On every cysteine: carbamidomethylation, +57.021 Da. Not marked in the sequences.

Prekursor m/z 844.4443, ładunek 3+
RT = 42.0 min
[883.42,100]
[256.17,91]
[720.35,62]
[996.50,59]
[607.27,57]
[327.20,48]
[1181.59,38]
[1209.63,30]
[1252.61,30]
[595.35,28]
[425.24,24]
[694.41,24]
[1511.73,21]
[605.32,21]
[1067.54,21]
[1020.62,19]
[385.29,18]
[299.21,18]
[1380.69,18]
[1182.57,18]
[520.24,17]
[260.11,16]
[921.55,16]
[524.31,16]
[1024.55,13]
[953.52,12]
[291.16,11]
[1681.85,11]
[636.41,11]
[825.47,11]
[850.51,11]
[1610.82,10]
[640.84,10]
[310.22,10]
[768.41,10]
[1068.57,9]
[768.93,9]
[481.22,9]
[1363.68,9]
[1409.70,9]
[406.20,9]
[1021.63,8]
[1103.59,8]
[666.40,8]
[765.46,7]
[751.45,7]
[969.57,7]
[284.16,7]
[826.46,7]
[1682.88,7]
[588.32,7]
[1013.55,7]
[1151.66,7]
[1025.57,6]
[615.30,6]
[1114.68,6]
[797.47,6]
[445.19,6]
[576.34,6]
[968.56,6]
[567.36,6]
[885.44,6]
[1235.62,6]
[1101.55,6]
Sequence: AALAPVLDVAVMQANALYLSNDSGK
Posterior probability: 0.99
Modified residues: none
Formula: C111H183N29O36S
Precursor error: +0.4 ppm
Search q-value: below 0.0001
Taxon: Myxococcus xanthus
Observed mass: 2530.311 Da
Residues whose order the peaks leave open: A1-L3, P5-L7, S23-K25
Fragment assignments:
[883.42,100] = y8
[256.17,91] = b3
[720.35,62] = y7
[996.50,59] = y9
[607.27,57] = y6
[327.20,48] = b4
[1181.59,38] = y11
[1209.63,30] = unassigned
[1252.61,30] = y12
[595.35,28] = int(PVLDVA)
[425.24,24] = int(PVLD)
[694.41,24] = unassigned
[1511.73,21] = y14
[605.32,21] = unassigned
[1067.54,21] = y10
[1020.62,19] = b11
[385.29,18] = unassigned
[299.21,18] = a4
[1380.69,18] = y13
[1182.57,18] = unassigned
[520.24,17] = y5
[260.11,16] = int(MQ)
[921.55,16] = b10
[524.31,16] = int(PVLDV)
[1024.55,13] = unassigned
[953.52,12] = unassigned
[291.16,11] = y3
[1681.85,11] = y16
[636.41,11] = b7
[825.47,11] = unassigned
[850.51,11] = b9
[1610.82,10] = unassigned
[640.84,10] = unassigned
[310.22,10] = int(PVL)
[768.41,10] = unassigned
[1068.57,9] = unassigned
[768.93,9] = unassigned
[481.22,9] = unassigned
[1363.68,9] = unassigned
[1409.70,9] = unassigned
[406.20,9] = y4
[1021.63,8] = unassigned
[1103.59,8] = unassigned
[666.40,8] = unassigned
[765.46,7] = unassigned
[751.45,7] = b8
[969.57,7] = unassigned
[284.16,7] = unassigned
[826.46,7] = unassigned
[1682.88,7] = unassigned
[588.32,7] = unassigned
[1013.55,7] = unassigned
[1151.66,7] = b12
[1025.57,6] = unassigned
[615.30,6] = unassigned
[1114.68,6] = unassigned
[797.47,6] = unassigned
[445.19,6] = unassigned
[576.34,6] = unassigned
[968.56,6] = unassigned
[567.36,6] = unassigned
[885.44,6] = unassigned
[1235.62,6] = unassigned
[1101.55,6] = unassigned

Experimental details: Sample source (organism): Myxococcus xanthus DK 1622. The protein sample was treated with trypsin for digestion. Instrument: Orbitrap Exploris 480; fragmentation: HCD.